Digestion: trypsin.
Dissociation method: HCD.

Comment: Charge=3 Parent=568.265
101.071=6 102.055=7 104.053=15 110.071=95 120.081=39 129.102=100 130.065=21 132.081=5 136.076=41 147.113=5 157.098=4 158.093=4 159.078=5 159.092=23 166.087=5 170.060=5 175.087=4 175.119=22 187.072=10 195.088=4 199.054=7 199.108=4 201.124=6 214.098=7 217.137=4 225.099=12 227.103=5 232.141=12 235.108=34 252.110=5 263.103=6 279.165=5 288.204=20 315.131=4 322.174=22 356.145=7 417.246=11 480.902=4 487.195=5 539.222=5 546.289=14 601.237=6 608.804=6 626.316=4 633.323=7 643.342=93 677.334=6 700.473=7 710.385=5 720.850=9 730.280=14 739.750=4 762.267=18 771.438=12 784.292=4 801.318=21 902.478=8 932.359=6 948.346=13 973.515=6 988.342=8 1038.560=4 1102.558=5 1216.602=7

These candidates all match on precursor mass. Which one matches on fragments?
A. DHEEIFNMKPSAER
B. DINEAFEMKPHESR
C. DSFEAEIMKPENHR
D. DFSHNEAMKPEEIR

D

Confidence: confident, 99%
Assignments: 102.055 [immonium E], 104.053 [immonium M], 110.071 [immonium H], 120.081 [immonium F], 158.093 [y(1)-NH3], 175.119 [y(1)], 199.108 [internal PE-CO], 225.099 [internal SH], 227.103 [internal PE], 235.108 [a(2)], 252.110 [internal HN], 263.103 [b(2)], 288.204 [y(2)], 315.131 [internal NEA], 322.174 [y(5)²⁺], 356.145 [internal PEE], 417.246 [y(3)], 480.902 [y(12)³⁺], 487.195 [b(4)], 546.289 [y(4)], 601.237 [b(5)], 608.804 [y(10)²⁺], 626.316 [y(5)-NH3], 643.342 [y(5)], 677.334 [y(11)²⁺], 720.850 [y(12)²⁺], 730.280 [b(6)], 771.438 [y(6)], 784.292 [b(7)-NH3], 801.318 [b(7)], 902.478 [y(7)], 932.359 [b(8)], 973.515 [y(8)], 1102.558 [y(9)], 1216.602 [y(10)]